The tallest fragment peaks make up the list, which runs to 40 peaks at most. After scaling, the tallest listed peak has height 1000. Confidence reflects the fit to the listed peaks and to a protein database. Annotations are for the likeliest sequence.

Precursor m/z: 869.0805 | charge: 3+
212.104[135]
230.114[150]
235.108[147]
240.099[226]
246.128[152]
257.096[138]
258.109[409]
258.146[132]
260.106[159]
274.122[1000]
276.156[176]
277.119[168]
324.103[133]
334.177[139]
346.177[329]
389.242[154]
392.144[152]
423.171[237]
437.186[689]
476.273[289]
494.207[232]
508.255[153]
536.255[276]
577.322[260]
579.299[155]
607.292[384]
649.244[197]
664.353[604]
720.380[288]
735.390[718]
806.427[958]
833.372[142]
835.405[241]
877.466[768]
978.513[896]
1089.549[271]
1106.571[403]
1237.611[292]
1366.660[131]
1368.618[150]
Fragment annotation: 276.156 [y2+]; 389.242 [y3+]; 476.273 [y4+]; 577.322 [y5+]; 664.353 [y6+]; 735.390 [y7+]; 806.427 [y8+]; 877.466 [y9+]; 978.513 [y10+]; 1106.571 [y11+]; 1237.611 [y12+]; 1366.660 [y13+]; 274.122 [b2+]; 437.186 [b3+]; 536.255 [b4+]; 607.292 [b5+]; 720.380 [b6+]; 835.405 [b7+]; 1368.618 [b11+]; 258.146 [y2-H2O+]; 1089.549 [y11-NH3+]; 246.128 [a2+]; 579.299 [a5+]; 212.104 [int QT-H2O]; 230.114 [int QT]; 240.099 [int EQ-H2O]; 258.109 [int EQ]; 260.106 [int MQ]; 277.119 [int FE]; 324.103 [int C[Carbamidomethyl]Y]; 334.177 [int YVA]; 392.144 [int DFE]; 423.171 [int C[Carbamidomethyl]YV]; 494.207 [int C[Carbamidomethyl]YVA]
Call: LC[Carbamidomethyl]YVALDFEQEMQTAAASTSLEK
Estimated confidence: secure, 99%
Lower-ranked matches: none in contention
Mods: carbamidomethylation on C2 | Molecular formula: C112H177N27O40S2 | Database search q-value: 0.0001 | Protein: Actin, muscle-type A2 (P07837) | Position in protein: 217-239 | Residues whose order the peaks leave open: L1-C2, F8-Q10, E22-K23

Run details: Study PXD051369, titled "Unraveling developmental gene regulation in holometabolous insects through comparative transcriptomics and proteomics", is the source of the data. Material from Bombyx mori was analysed. The protein sample was treated with trypsin for digestion. Instrument: Orbitrap Exploris 480; fragmentation: HCD.